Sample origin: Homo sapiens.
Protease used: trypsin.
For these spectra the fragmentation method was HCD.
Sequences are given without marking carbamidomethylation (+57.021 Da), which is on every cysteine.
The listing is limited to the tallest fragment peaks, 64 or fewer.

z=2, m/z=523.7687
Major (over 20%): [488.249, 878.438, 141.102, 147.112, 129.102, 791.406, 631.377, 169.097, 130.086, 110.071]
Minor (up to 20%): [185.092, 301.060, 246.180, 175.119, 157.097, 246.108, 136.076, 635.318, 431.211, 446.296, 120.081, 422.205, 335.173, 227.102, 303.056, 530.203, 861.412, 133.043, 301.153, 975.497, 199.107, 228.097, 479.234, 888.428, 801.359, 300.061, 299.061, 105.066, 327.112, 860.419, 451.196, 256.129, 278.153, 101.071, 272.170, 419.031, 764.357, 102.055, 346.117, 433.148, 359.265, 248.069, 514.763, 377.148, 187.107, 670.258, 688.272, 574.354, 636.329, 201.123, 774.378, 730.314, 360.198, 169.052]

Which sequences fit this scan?
APSCGQSLVK
Match probability: 99%

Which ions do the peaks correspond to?
101.07: imm(Q) | 129.10: y1-H2O+ | 130.09: y1-NH3+ | 133.04: imm(C(cam)) | 141.10: a2+ | 147.11: y1+ | 157.10: int PS-CO | 169.10: b2+ | 185.09: int PS | 201.12: int SL | 246.18: y2+ | 248.07: int SC | 256.13: b3+ | 346.12: int CGQ | 359.27: y3+ | 431.21: y8-NH3++ | 433.15: int SCGQ | 446.30: y4+ | 488.25: y9++ | 514.76: precursor-H2O++ | 530.20: int PSCGQ | 574.35: y5+ | 631.38: y6+ | 670.26: b7-H2O+ | 688.27: b7+ | 774.38: y7-NH3+ | 791.41: y7+ | 801.36: b8+ | 860.42: y8-H2O+ | 861.41: y8-NH3+ | 878.44: y8+ | 975.50: y9+

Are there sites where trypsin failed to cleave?
Missed sites: 0.

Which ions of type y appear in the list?
y1, y2, y3, y4, y5, y6, y7, y8 and y9.

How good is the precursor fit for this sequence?
A theoretical m/z of 523.7686 puts the error at +0.2 ppm.